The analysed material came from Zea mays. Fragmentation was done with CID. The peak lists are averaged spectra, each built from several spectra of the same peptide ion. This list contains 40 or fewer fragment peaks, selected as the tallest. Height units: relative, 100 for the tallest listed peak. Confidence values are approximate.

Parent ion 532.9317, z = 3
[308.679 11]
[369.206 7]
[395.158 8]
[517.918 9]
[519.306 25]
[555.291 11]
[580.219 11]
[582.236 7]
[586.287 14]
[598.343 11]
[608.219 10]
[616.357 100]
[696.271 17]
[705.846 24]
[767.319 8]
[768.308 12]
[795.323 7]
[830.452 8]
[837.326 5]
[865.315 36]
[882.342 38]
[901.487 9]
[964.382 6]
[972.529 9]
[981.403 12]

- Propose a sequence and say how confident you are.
  WDWHAADVPSALTK
Assignment confidence: firm, 99%

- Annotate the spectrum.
  519.306 = y(5); 616.357 = y(6); 308.679 = y(6)++; 830.452 = y(8); 901.487 = y(9); 972.529 = y(10); 555.291 = y(11)++; 705.846 = y(13)++; 696.271 = b(5); 767.319 = b(6); 882.342 = b(7); 981.403 = b(8); 598.343 = y(6)-H2O; 369.206 = int PSAL; 395.158 = int HAAD

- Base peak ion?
  m/z 616.357 is labelled y(6), which refers to the last 6 residues (PSALTK), charge 1+.

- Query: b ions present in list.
  b5, b6, b7 and b8.